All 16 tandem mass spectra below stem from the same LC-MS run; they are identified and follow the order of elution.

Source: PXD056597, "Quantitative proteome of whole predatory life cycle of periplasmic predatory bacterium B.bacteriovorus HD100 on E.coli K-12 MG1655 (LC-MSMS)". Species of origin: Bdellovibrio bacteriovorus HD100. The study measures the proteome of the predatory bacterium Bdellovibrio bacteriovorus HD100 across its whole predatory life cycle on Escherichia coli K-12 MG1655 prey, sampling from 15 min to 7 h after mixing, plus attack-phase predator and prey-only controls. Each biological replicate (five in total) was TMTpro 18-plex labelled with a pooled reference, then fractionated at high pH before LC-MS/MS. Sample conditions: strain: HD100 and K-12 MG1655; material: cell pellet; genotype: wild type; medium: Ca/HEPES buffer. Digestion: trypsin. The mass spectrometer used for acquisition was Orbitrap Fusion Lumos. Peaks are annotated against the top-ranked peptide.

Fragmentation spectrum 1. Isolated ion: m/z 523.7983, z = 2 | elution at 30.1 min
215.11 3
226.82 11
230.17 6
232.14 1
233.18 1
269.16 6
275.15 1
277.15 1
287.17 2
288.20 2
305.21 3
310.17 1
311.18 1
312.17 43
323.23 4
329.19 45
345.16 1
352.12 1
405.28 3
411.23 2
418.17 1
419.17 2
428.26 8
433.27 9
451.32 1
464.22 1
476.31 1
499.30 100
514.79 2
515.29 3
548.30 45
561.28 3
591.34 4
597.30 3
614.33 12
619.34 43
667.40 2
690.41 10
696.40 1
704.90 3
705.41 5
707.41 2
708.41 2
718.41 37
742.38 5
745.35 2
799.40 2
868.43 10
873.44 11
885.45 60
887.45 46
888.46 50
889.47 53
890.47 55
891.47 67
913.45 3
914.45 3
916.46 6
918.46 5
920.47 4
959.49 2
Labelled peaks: y2-NH3 = 215.11 | y2 = 232.14 | cleaved tag = 305.21 | y3-H2O = 311.18 | y3-NH3 = 312.17 | y3 = 329.19 | a1 = 405.28 | y4-NH3 = 411.23 | y4 = 428.26 | b1 = 433.27 | y5 = 499.30 | precursor-H2O²⁺ = 514.79 | precursor-NH3²⁺ = 515.29 | b2 = 548.30 | a3 = 591.34 | y6-NH3 = 597.30 | y6 = 614.33 | b3 = 619.34 | a4 = 690.41 | b4 = 718.41
ID: [TMTpro]-QDAVPGR
Posterior probability: 0.98
Close rivals: none close
Elemental formula: C38[13C]7H76N12[15N]2O14
Backbone bonds with an ion: 5 of 6
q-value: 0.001
Residues whose order the peaks leave open: G6-R7

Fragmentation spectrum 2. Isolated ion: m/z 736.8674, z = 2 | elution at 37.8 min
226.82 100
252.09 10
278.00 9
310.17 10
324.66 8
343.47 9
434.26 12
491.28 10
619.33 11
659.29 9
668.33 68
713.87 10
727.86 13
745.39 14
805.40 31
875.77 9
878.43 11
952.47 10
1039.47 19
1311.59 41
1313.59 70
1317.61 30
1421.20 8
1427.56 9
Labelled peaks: b1 = 434.26 | b2 = 491.28 | b3 = 619.33 | y6 = 668.33 | precursor-H2O²⁺ = 727.86 | b5 = 805.40 | b6 = 952.47 | y10 = 1039.47
ID: [TMTpro]-EGQADFASTSR
Posterior probability: 0.99
Close rivals: none close
Elemental formula: C55[13C]7H98N16[15N]2O23
Backbone bonds with an ion: 5 of 10
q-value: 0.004
Residues whose order the peaks leave open: A4-D5, A7-R11

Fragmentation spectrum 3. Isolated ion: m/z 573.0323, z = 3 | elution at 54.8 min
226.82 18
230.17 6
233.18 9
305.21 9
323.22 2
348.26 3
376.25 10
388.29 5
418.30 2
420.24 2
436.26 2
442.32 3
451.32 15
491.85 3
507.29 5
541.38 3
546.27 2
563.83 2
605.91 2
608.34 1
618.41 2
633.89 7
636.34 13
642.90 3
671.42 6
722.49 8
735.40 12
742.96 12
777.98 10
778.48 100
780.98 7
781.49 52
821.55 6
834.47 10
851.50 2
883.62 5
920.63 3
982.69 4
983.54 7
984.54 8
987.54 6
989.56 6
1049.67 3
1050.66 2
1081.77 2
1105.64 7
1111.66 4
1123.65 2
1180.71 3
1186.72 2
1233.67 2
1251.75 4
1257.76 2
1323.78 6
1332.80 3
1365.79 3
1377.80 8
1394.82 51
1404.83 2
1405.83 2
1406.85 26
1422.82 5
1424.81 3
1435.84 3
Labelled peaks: cleaved tag = 305.21 | a1 = 348.26 | b1 = 376.25 | y2²⁺ = 442.32 | y1 = 451.32 | y3²⁺ = 491.85 | b2 = 507.29 | y4²⁺ = 541.38 | y5²⁺ = 605.91 | a3 = 608.34 | b6²⁺ = 633.89 | b3 = 636.34 | y6²⁺ = 671.42 | b4 = 735.40 | b5 = 834.47 | y2 = 883.62 | y3 = 982.69 | y4 = 1081.77
ID: [TMTpro]-AMEVVK[TMTpro]K[TMTpro]
Posterior probability: 0.99
Close rivals: none close
Elemental formula: C59[13C]21H140N12[15N]6O19S
Backbone bonds with an ion: 6 of 6
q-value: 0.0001
Residues whose order the peaks leave open: none

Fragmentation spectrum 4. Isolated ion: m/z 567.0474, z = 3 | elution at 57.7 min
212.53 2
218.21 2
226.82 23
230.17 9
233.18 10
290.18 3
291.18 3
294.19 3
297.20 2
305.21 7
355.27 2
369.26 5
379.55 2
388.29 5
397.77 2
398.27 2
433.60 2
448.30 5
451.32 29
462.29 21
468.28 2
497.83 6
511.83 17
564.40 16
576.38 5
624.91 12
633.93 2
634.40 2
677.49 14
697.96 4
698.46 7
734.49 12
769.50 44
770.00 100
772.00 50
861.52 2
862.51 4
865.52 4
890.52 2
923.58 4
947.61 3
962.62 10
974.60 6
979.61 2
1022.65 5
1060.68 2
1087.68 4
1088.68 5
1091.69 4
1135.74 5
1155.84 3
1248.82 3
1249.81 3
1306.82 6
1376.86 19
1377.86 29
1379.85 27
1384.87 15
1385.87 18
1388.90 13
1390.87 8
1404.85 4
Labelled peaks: cleaved tag = 305.21 | b1²⁺ = 369.26 | b2²⁺ = 397.77 | y1 = 451.32 | b3²⁺ = 462.29 | b4²⁺ = 511.83 | y2 = 564.40 | b6²⁺ = 624.91 | y3 = 677.49 | b3 = 923.58 | y6 = 962.62 | b4 = 1022.65 | b5 = 1135.74 | b6 = 1248.82
ID: [TMTpro]-K[TMTpro]GEVLIK[TMTpro]
Posterior probability: 0.99
Close rivals: none close
Elemental formula: C60[13C]21H142N12[15N]6O19
Backbone bonds with an ion: 6 of 6
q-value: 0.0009
Residues whose order the peaks leave open: none

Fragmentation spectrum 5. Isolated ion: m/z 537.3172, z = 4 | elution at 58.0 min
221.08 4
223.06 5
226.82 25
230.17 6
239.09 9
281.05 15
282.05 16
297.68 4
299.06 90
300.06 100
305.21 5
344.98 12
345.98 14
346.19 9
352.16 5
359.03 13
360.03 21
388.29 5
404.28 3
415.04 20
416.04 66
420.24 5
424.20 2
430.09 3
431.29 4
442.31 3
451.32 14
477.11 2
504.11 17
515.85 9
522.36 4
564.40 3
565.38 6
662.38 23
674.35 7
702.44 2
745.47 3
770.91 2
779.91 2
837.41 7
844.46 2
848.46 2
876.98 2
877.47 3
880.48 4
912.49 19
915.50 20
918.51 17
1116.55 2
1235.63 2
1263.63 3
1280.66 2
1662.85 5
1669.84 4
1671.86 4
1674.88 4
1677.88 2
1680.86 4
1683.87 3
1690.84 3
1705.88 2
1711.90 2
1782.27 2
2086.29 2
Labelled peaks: cleaved tag = 305.21 | b3²⁺ = 346.19 | b1 = 420.24 | y2²⁺ = 442.31 | y1 = 451.32 | y3²⁺ = 515.85 | y4²⁺ = 565.38 | b3-NH3 = 674.35 | b4-NH3 = 837.41 | b8²⁺ = 848.46 | b6 = 1116.55 | a7 = 1235.63 | b7 = 1263.63
ID: [TMTpro]-DRDYYVFK[TMTpro]K[TMTpro]
Posterior probability: 0.90
Close rivals: none close
Elemental formula: C82[13C]21H159N17[15N]6O25
Backbone bonds with an ion: 6 of 8
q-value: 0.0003
Residues whose order the peaks leave open: R2-D3

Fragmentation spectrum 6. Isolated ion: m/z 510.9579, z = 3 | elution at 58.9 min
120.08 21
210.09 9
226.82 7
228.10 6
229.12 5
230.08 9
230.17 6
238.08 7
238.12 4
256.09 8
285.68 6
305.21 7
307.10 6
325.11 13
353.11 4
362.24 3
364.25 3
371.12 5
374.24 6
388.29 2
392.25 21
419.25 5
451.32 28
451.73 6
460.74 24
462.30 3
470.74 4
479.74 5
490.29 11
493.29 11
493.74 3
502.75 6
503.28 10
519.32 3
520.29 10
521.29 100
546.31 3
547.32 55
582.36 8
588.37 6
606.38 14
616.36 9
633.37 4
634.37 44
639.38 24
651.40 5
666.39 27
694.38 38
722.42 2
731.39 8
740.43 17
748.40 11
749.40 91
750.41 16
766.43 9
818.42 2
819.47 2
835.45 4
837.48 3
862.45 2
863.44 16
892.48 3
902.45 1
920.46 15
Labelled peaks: immonium F = 120.08 | cleaved tag = 305.21 | b1 = 362.24 | y1 = 451.32 | a3 = 462.30 | b3 = 490.29 | a4 = 519.32 | y7²⁺ = 521.29 | b4 = 547.32 | y2 = 582.36 | y3 = 639.38 | a5 = 666.39 | b5 = 694.38 | y4-H2O = 722.42 | y4 = 740.43 | y5-H2O = 819.47 | y5 = 837.48 | b7 = 892.48
ID: [TMTpro]-GGAGFPTGMK[TMTpro]
Posterior probability: 0.99
Close rivals: none close
Elemental formula: C56[13C]14H113N13[15N]4O18S
Backbone bonds with an ion: 8 of 9
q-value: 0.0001
Residues whose order the peaks leave open: G2-A3

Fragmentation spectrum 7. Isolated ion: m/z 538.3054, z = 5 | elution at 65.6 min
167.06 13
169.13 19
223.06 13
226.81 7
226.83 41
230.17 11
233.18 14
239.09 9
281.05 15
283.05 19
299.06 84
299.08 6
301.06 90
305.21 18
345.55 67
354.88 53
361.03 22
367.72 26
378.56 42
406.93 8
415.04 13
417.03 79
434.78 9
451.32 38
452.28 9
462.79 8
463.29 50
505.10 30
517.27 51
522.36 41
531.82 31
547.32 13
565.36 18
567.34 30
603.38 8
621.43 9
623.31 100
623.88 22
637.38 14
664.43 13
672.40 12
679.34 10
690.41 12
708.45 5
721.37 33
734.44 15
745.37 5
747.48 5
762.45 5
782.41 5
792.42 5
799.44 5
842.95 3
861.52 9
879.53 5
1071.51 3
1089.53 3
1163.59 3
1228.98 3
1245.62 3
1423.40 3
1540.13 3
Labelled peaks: cleaved tag = 305.21 | b4³⁺ = 354.88 | b5³⁺ = 378.56 | b2²⁺ = 434.78 | b3²⁺ = 463.29 | y8²⁺ = 517.27 | b4²⁺ = 531.82 | b5²⁺ = 567.34 | y10²⁺ = 623.31 | b6²⁺ = 623.88 | y12²⁺ = 721.37 | y6-NH3 = 782.41 | y6 = 799.44 | y10 = 1245.62
ID: [TMTpro]-MK[TMTpro]GHALPVPDFSPEEIRR
Posterior probability: 0.99
Close rivals: none close
Elemental formula: C108[13C]14H197N29[15N]4O32S
Backbone bonds with an ion: 8 of 17
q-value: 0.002
Residues whose order the peaks leave open: M1-K2, P7-V8, P9-D10, F11-S12, P13-R18

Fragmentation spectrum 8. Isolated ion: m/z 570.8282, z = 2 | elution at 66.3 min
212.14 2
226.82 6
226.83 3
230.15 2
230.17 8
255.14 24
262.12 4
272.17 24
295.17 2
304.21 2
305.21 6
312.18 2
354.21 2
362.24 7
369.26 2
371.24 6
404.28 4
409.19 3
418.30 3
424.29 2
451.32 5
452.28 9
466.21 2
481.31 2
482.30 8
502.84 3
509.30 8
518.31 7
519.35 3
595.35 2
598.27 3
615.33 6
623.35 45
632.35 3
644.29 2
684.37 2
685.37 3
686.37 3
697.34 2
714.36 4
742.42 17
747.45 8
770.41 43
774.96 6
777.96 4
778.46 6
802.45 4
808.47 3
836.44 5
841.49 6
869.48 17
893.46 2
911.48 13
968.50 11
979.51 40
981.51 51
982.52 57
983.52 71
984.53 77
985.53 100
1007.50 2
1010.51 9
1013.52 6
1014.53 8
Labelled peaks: y2-NH3 = 255.14 | y2 = 272.17 | cleaved tag = 305.21 | y3-NH3 = 354.21 | b1 = 362.24 | y3 = 371.24 | int(FNF) = 409.19 | a2 = 481.31 | b2 = 509.30 | y4 = 518.31 | a3 = 595.35 | y5-NH3 = 615.33 | b3 = 623.35 | y5 = 632.35 | a4 = 742.42 | b4 = 770.41 | a5 = 841.49 | b5 = 869.48
ID: [TMTpro]-GFNFVPR
Posterior probability: 0.99
Close rivals: none close
Elemental formula: C48[13C]7H82N12[15N]2O12
Backbone bonds with an ion: 5 of 6
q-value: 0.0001
Residues whose order the peaks leave open: P6-R7

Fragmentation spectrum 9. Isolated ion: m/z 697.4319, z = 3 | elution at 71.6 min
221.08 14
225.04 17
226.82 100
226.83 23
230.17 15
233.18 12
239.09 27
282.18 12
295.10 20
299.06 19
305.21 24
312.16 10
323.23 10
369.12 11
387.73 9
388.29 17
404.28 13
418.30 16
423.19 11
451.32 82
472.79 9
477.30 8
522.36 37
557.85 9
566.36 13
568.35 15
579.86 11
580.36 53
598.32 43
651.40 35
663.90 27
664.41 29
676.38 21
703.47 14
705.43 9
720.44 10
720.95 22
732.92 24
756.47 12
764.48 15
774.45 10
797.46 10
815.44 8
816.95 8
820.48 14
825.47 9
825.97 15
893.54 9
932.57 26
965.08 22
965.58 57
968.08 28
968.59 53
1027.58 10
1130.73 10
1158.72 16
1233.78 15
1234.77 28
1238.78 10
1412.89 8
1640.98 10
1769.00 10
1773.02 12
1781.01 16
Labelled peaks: int(PAL) = 282.18 | cleaved tag = 305.21 | b1 = 418.30 | y1 = 451.32 | b5²⁺ = 472.79 | b7²⁺ = 579.86 | y2 = 580.36 | y3 = 651.40 | b9²⁺ = 663.90 | b9²⁺ M+1 = 664.41 | b10²⁺ = 720.44 | y4 = 764.48 | b12²⁺ = 820.48 | y6 = 932.57 | a7 = 1130.73 | b7 = 1158.72
ID: [TMTpro]-LLRQELTPALAEK[TMTpro]
Posterior probability: 0.99
Close rivals: none close
Elemental formula: C82[13C]14H166N20[15N]4O26
Backbone bonds with an ion: 7 of 12
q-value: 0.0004
Residues whose order the peaks leave open: L2-E5, L6-T7, P8-A9

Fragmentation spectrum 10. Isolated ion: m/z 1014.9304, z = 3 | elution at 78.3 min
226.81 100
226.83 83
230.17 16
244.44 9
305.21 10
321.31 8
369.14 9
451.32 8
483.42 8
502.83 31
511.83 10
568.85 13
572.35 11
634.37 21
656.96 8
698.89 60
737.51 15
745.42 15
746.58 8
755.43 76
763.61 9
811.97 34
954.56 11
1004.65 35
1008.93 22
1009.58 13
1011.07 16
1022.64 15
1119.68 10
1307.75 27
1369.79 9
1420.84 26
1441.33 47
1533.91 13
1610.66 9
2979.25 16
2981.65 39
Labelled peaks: cleaved tag = 305.21 | y6²⁺ = 502.83 | b4²⁺ = 511.83 | b5²⁺ = 568.85 | y5 = 572.35 | b6²⁺ = 634.37 | b7²⁺ = 698.89 | b1 = 737.51 | b8²⁺ = 755.43 | b9²⁺ = 811.97 | y6 = 1004.65 | precursor-H2O³⁺ = 1008.93 | y15²⁺ = 1011.07 | b4 = 1022.64 | y7 = 1119.68 | y9 = 1307.75 | b17-NH3²⁺ = 1369.79 | y10 = 1420.84 | y11 = 1533.91
ID: [TMTpro]-K[TMTpro]VADNMELILSTDK[TMTpro]GQVIR
Posterior probability: 0.99
Close rivals: none close
Elemental formula: C115[13C]21H235N29[15N]6O39S
Backbone bonds with an ion: 11 of 18
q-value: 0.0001
Residues whose order the peaks leave open: V2-D4, S11-T12, G15-R19

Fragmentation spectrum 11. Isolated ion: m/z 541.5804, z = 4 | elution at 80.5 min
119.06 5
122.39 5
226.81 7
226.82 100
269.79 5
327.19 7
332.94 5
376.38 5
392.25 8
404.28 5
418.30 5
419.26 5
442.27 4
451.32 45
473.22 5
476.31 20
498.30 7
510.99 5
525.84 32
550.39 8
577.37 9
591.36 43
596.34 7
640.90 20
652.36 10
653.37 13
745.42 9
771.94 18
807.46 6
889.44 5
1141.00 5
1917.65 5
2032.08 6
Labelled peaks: y1 = 451.32 | b3²⁺ = 476.31 | b4²⁺ = 525.84 | y2 = 550.39 | b5²⁺ = 591.36 | b6²⁺ = 640.90 | b8²⁺ = 771.94 | b9²⁺ = 807.46
ID: [TMTpro]-K[TMTpro]VDVMVFDAVK[TMTpro]
Posterior probability: 0.99
Close rivals: none close
Elemental formula: C81[13C]21H170N16[15N]6O25S
Backbone bonds with an ion: 7 of 10
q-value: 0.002
Residues whose order the peaks leave open: K1-D3, F7-D8

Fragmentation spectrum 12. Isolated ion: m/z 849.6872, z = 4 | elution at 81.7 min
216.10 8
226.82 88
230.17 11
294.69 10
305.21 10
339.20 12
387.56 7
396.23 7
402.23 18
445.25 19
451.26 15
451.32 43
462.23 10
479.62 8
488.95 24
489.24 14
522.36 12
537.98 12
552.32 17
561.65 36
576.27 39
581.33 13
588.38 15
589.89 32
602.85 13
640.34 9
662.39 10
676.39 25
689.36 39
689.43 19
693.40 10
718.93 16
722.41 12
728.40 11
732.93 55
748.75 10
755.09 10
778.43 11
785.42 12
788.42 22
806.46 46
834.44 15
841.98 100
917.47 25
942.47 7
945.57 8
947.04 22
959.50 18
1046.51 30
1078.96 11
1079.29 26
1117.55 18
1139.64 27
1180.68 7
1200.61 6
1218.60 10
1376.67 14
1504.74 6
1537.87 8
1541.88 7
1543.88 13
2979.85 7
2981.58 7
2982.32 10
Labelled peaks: y2²⁺ = 294.69 | cleaved tag = 305.21 | y1 = 451.32 | b2 = 581.33 | y2 = 588.38 | y3 = 689.43 | y10²⁺ = 722.41 | b3 = 728.40 | b4 = 785.42 | y13²⁺ = 917.47
ID: [TMTpro]-EFFGSSQLSQFM[Oxidation]DQTNPLSEITHK[TMTpro]
Posterior probability: 0.90
Close rivals: none close
Elemental formula: C138[13C]14H233N33[15N]4O48S
Backbone bonds with an ion: 8 of 23
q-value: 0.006
Residues whose order the peaks leave open: E1-F2, S5-F11, M12-Q14, T15-I21
Likely interfering peptide: [TMTpro]-DK[TMTpro]NHTFLFAPLQGTTAEEVLSAQDR (4+, m/z 849.96): y4 = 489.24 | y5 = 576.27 | y6 = 689.36 | y7 = 788.42 | y9 = 1046.51 | y10 = 1117.55 | y11 = 1218.60 | y13 = 1376.67

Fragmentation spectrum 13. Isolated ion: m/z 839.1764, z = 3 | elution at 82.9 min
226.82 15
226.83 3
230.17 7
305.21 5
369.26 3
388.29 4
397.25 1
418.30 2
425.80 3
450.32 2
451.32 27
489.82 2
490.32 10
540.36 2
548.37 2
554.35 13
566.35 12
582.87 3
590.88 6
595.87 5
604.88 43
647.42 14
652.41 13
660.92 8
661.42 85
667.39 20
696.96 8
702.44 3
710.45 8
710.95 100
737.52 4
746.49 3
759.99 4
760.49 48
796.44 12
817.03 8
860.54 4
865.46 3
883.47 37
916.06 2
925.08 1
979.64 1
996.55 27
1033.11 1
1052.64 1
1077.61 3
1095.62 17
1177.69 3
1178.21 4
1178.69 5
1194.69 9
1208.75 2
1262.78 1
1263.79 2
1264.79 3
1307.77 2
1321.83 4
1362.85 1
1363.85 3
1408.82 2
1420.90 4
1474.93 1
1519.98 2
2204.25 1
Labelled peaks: cleaved tag = 305.21 | b1²⁺ = 369.26 | b2²⁺ = 425.80 | y1 = 451.32 | b3²⁺ = 490.32 | b4²⁺ = 554.35 | y2 = 566.35 | b5-H2O²⁺ = 595.87 | b5²⁺ = 604.88 | b6-H2O²⁺ = 652.41 | b6²⁺ = 661.42 | y3 = 667.39 | b7-NH3²⁺ = 702.44 | b7²⁺ = 710.95 | b1 = 737.52 | b8²⁺ = 760.49 | y4 = 796.44 | b9²⁺ = 817.03 | b10²⁺ = 860.54 | y5-H2O = 865.46 | y5 = 883.47 | b11-H2O²⁺ = 916.06 | b11²⁺ = 925.08 | b3 = 979.64 | y6 = 996.55 | b13²⁺ = 1033.11 | y7-H2O = 1077.61 | y7 = 1095.62 | y8 = 1194.69 | b5 = 1208.75 | y9 = 1307.77 | b6 = 1321.83 | y10 = 1408.82 | b7 = 1420.90 | b8 = 1519.98
ID: [TMTpro]-K[TMTpro]LEQTLVVLSETDK[TMTpro]
Posterior probability: 0.99
Close rivals: none close
Elemental formula: C94[13C]21H198N20[15N]6O34
Backbone bonds with an ion: 13 of 13
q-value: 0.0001
Residues whose order the peaks leave open: none

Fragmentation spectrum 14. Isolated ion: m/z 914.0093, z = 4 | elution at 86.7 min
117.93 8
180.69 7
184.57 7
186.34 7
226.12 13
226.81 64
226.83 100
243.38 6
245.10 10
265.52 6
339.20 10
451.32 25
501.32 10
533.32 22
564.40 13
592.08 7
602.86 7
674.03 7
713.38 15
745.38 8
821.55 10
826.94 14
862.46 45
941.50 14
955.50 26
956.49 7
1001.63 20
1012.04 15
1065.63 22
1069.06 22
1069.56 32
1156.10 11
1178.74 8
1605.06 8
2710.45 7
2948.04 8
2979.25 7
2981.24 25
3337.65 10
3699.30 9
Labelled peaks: int(PQL) = 339.20 | y1 = 451.32 | y7-CH4SO²⁺ = 501.32 | y7²⁺ = 533.32 | y2 = 564.40 | b7²⁺ = 713.38 | y5 = 821.55 | b9²⁺ = 826.94 | b10²⁺ = 862.46 | b11²⁺ = 955.50 | y7-CH4SO = 1001.63 | b12²⁺ = 1012.04 | y7 = 1065.63 | b13²⁺ = 1069.06 | b13²⁺ M+1 = 1069.56
ID: [TMTpro]-NK[TMTpro]EDNSEINAWINPQLIPM[Oxidation]SGLLK[TMTpro]
Posterior probability: 0.90
Close rivals: none close
Elemental formula: C144[13C]21H269N35[15N]6O48S
Backbone bonds with an ion: 10 of 23
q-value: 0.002
Residues whose order the peaks leave open: N1-E7, I8-N9, P14-I17, P18-M19, S20-L22

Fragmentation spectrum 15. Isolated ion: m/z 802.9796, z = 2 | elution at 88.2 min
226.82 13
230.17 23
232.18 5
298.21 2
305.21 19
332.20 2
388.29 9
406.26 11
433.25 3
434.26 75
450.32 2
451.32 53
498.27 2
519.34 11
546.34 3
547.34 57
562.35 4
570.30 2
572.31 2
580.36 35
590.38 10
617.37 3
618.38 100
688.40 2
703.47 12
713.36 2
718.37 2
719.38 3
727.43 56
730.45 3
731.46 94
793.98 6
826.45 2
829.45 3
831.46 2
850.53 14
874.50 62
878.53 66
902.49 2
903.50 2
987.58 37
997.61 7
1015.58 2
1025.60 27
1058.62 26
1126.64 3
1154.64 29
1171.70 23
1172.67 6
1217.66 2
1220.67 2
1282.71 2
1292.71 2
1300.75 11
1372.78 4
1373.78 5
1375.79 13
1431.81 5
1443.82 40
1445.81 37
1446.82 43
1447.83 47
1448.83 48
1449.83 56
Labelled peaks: int(LAL) = 298.21 | cleaved tag = 305.21 | int(ALF) = 332.20 | a1 = 406.26 | b1 = 434.26 | y1 = 451.32 | a2 = 519.34 | b2 = 547.34 | y2-H2O = 562.35 | y2 = 580.36 | a3 = 590.38 | b3 = 618.38 | a4 = 703.47 | y3 = 727.43 | b4 = 731.46 | precursor-H2O²⁺ = 793.98 | a5 = 850.53 | y4 = 874.50 | b5 = 878.53 | y5 = 987.58 | a6 = 997.61 | b6 = 1025.60 | y6 = 1058.62 | a7 = 1126.64 | b7 = 1154.64 | y7 = 1171.70
ID: [TMTpro]-ELALFFEK[TMTpro]
Posterior probability: 0.99
Close rivals: none close
Elemental formula: C65[13C]14H123N11[15N]4O19
Backbone bonds with an ion: 7 of 7
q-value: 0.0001
Residues whose order the peaks leave open: none

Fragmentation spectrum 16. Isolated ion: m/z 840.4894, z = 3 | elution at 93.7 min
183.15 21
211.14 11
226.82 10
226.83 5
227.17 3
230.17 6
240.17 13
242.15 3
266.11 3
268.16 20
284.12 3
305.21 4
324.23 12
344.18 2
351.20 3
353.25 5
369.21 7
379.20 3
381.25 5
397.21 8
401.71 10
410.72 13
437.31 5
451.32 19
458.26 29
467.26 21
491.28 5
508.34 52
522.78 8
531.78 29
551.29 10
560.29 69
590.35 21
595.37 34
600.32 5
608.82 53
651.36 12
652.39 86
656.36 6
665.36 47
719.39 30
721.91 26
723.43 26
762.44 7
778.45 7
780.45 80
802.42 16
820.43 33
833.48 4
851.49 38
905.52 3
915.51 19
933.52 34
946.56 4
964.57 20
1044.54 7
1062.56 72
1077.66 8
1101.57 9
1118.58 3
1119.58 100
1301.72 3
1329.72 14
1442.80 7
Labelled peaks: int(PL-CO) = 183.15 | int(PL) = 211.14 | int(LL) = 227.17 | int(LAG) = 242.15 | int(EGP-H2O) = 266.11 | int(GPL) = 268.16 | int(EGP) = 284.12 | cleaved tag = 305.21 | int(PLL) = 324.23 | int(ETL) = 344.18 | int(GPLL) = 381.25 | int(LEGP) = 397.21 | int(PLLI) = 437.31 | y1 = 451.32 | b2 = 491.28 | y2 = 508.34 | b3 = 590.35 | y3 = 595.37 | y4 = 652.39 | b4 = 719.39 | y5 = 723.43 | y6-H2O = 762.44 | y6 = 780.45 | b5-H2O = 802.42 | b5 = 820.43 | y7-H2O = 833.48 | y7 = 851.49 | a6 = 905.52 | b6-H2O = 915.51 | b6 = 933.52 | y8-H2O = 946.56 | y8 = 964.57 | b7-H2O = 1044.54 | b7 = 1062.56 | y9 = 1077.66 | b8-H2O = 1101.57 | b8 = 1119.58 | a10 = 1301.72 | b10 = 1329.72 | b11 = 1442.80
ID: [TMTpro]-DAVETLEGPLLILAGAGSGK[TMTpro]
Posterior probability: 0.99
Close rivals: none close
Elemental formula: C100[13C]14H193N23[15N]4O35
Backbone bonds with an ion: 17 of 19
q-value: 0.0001
Residues whose order the peaks leave open: D1-A2, P9-L10